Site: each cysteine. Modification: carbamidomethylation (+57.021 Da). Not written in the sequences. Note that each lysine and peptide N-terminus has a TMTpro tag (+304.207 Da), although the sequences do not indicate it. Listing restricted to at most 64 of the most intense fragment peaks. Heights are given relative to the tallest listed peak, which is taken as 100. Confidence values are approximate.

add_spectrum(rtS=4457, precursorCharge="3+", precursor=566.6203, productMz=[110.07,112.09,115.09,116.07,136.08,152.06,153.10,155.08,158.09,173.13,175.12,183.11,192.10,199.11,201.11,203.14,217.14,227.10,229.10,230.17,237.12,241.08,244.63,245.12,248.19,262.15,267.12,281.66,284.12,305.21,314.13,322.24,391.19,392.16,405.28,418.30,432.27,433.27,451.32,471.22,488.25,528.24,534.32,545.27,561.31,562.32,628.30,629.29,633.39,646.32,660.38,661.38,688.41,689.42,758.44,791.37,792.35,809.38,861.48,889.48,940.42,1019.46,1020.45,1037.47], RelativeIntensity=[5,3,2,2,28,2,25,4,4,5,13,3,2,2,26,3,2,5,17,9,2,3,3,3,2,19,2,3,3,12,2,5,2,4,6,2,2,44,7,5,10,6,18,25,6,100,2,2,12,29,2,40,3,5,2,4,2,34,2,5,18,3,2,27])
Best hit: QEVPMYTGPESR
Conf.: confident
Alternatives: -
Mods: only the fixed ones
Elemental formula: C67[13C]7H117N17[15N]2O24S
Theoretical neutral mass: 1696.8415 Da
Backbone bonds with an ion: 11 of 11
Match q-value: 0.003
Order taken from the database: none
Peak identities: 562.32 b2+ | 433.27 b1+ | 661.38 b3+ | 809.38 y7+ | 646.32 y6+ | 136.08 imm(Y) | 1037.47 y9+ | 201.11 internal PM-CO | 545.27 y5+ | 262.15 y2+ | 534.32 a2+ | 940.42 y8+ | 229.10 internal PM | 175.12 y1+ | 305.21 whole tag | 633.39 a3+ | 488.25 y4+ | 528.24 y5-NH3+ | 405.28 a1+ | 227.10 internal PE | 889.48 b5+ | 471.22 y4-NH3+ | 791.37 y7-H2O+ | 158.09 y1-NH3+ | 155.08 internal GP | 392.16 internal PMY | 1019.46 y9-H2O+ | 244.63 y4++ | 245.12 y2-NH3+ | 284.12 internal GPE | 112.09 imm(R-NH3) | 1020.45 y9-NH3+ | 792.35 y7-NH3+ | 629.29 y6-NH3+ | 861.48 a5+ | 199.11 internal PE-CO | 628.30 y6-H2O+ | 314.13 internal PES | 391.19 y3+ | 758.44 b4+

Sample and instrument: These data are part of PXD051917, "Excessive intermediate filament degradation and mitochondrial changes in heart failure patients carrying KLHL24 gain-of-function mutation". Organism of origin: Homo sapiens. Proteolytic enzyme: trypsin. Mass spectrometer Orbitrap Exploris 480, fragmentation HCD.